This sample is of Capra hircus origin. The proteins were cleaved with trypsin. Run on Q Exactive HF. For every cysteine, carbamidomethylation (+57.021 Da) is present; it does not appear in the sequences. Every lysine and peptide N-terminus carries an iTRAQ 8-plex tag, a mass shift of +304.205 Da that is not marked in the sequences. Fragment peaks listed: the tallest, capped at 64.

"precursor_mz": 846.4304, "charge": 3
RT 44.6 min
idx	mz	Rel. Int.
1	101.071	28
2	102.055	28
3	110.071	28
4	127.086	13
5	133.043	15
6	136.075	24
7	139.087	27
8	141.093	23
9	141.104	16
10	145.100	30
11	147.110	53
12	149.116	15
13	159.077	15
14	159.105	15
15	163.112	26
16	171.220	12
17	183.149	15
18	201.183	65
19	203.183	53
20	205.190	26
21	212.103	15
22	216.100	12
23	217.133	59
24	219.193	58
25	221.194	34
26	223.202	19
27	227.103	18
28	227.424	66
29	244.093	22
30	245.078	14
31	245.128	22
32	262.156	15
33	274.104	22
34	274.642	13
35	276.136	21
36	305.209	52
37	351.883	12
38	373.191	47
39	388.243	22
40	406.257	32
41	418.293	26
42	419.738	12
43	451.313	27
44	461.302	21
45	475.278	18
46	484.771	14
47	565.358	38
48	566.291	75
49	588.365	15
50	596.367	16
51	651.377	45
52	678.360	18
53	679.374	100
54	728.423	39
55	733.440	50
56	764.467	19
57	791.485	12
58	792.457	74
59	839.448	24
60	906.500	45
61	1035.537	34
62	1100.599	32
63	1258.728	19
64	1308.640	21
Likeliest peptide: TCLLNETGDEPFQYKN
Confidence: 0.99
Competing matches: -
Elemental formula: C97[13C]14H173N27[15N]2O36S | Monoisotopic mass: 2536.2729 Da | Precursor mass error: -1.4 ppm | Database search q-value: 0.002 | Protein: Glutamine synthetase (GLUL, A0A452G2Q3) | Residues: 358-373 | Neutral mass: 2536.269 Da | Residues the ladder does not order: T7-D9, P11-Q13, K15-N16
What each peak is:
- y2, 565.358
- y3, 728.423
- y6, 1100.599
- b1, 406.257
- b2, 566.291
- b3, 679.374
- b4, 792.457
- b5, 906.500
- b6, 1035.537
- b9, 1308.640
- y4-NH3, 839.448
- a3, 651.377
- a4, 764.467
- TGD internal, 274.104
- imm Q, 101.071
- imm E, 102.055
- imm C(cam), 133.043
- imm Y, 136.075